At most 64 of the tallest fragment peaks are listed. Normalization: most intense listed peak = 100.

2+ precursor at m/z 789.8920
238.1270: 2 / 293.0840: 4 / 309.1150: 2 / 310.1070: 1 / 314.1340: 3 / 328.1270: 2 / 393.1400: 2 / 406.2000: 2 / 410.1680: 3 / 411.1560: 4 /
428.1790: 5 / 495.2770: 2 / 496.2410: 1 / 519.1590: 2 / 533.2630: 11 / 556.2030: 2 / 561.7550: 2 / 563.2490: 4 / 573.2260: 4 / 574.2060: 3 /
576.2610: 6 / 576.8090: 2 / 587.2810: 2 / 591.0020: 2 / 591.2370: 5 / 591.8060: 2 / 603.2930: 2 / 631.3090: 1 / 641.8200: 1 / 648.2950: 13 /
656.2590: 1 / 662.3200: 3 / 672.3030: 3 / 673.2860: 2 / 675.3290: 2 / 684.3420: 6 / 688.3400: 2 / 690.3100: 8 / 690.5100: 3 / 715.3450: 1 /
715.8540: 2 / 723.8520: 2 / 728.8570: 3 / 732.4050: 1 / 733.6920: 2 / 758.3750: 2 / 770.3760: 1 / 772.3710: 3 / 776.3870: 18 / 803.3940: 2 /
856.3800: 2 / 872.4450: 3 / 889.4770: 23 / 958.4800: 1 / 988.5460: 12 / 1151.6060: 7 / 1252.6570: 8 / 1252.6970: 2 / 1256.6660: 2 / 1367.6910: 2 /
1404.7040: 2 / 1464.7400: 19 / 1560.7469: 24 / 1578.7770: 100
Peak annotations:
m/z 533.26: y4
m/z 648.30: y5
m/z 776.39: y6
m/z 889.48: y7
m/z 988.55: y8
m/z 1151.61: y9
m/z 1252.66: y10
m/z 1367.69: y11
m/z 684.34: y11 2+
m/z 1464.74: y12
m/z 428.18: b4
m/z 591.24: b5
m/z 690.31: b6
m/z 803.39: b7
m/z 758.38: y6-H2O
m/z 872.45: y7-NH3
m/z 675.33: y11-H2O 2+
m/z 723.85: y12-H2O 2+
m/z 309.12: b3-H2O
m/z 310.11: b3-NH3
m/z 410.17: b4-H2O
m/z 411.16: b4-NH3
m/z 573.23: b5-H2O
m/z 574.21: b5-NH3
m/z 672.30: b6-H2O
m/z 673.29: b6-NH3
m/z 563.25: a5
m/z 1578.78: precursor
m/z 314.13: int PDT
Peptide: NPDTYVLKDQETR
Match confidence: firm
Modifications: none
Molecular formula: C67H107N19O25
Error: +0.6 ppm
Cleavages seen: 9 of 12
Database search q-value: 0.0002
Measured neutral mass: 1577.769 Da
Residues the ladder does not order: Q10-R13

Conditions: The sample comes from Nicotiana benthamiana. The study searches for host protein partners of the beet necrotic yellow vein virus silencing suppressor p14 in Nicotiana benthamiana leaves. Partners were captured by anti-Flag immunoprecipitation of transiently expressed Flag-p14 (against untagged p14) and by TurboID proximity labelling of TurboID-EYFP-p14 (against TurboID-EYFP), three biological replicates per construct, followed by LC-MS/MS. Sample details: material: leaf; treatment: TurboID-EYFP-p14 (bait); extract: streptavidin enrichment of biotinylated proteins; dose: 200 µM biotin; time: 40 h post-infiltration plus 6 h biotin; method: timsTOF Pro 2, DDA. Cleaved with trypsin.